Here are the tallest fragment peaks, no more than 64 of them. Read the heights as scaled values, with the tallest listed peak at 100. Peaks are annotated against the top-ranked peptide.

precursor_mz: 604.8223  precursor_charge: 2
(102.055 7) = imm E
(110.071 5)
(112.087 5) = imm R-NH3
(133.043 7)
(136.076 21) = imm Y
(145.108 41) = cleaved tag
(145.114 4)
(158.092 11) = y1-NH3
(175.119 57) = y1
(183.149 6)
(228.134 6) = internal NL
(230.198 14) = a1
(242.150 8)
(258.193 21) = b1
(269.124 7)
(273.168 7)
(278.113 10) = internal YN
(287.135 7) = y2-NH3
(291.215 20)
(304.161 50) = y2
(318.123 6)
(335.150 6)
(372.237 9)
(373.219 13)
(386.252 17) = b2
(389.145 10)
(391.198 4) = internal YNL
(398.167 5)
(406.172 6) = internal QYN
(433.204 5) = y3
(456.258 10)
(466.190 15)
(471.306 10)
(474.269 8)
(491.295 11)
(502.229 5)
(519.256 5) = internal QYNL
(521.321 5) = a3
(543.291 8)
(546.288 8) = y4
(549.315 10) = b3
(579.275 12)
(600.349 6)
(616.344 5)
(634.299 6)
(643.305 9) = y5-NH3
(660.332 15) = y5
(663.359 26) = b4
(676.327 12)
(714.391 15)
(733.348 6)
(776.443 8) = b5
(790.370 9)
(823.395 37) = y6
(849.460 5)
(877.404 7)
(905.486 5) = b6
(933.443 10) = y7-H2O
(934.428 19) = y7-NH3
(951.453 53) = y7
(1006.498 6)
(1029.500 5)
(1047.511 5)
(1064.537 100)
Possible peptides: {"[iTRAQ4plex]-LQYNLEER": "firm, 99%"}
Chemical formula: C50[13C]3H85N14[15N]O17; Mass error: -1.5 ppm; Matched intensity: 57%; Cleavages seen: 7 of 7; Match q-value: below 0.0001; Measured neutral mass: 1207.630 Da; Residues the ladder does not order: none

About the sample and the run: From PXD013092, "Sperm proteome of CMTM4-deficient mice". Sample species: Mus musculus. Conditions of this sample: material: sperm; itraq mix: Cmtm4 knockout and wild type. Proteolysis: trypsin. Data acquired on Q Exactive.